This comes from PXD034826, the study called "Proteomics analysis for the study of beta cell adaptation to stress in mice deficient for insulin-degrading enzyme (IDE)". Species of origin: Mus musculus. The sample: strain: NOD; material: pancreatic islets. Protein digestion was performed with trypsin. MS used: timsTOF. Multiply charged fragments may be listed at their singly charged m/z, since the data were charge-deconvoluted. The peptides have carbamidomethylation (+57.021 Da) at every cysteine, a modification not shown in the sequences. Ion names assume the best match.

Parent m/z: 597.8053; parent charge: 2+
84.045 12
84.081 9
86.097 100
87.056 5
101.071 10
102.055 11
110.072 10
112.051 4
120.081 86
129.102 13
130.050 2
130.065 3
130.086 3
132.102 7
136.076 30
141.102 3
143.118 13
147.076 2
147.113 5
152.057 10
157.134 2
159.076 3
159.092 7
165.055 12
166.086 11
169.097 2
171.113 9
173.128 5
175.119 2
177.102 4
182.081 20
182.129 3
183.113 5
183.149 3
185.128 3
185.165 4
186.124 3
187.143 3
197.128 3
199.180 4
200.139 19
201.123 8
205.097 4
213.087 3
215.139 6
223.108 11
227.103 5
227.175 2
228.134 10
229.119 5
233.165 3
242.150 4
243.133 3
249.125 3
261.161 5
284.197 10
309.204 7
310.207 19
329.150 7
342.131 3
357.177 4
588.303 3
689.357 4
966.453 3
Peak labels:
| m/z | ion |
|---|---|
| 182.081 | y1 |
| 329.150 | y2 |
| 171.113 | b2 |
| 284.197 | b3 |
| 143.118 | a2 |
| 157.134 | internal AL-CO |
| 185.128 | internal AL |
| 199.180 | internal LL-CO |
| 213.087 | internal DP |
| 227.103 | internal PE |
| 227.175 | internal LL |
| 242.150 | internal LQ |
| 342.131 | internal DPE |
| 357.177 | internal LQD |
| 84.045 | Imm-E-H2O |
| 86.097 | Imm-L/I |
| 101.071 | Imm-Q |
| 102.055 | Imm-E |
| 120.081 | Imm-F |
| 136.076 | Imm-Y |
Sequences that fit: {"VALLQDPEFY": "very weak"}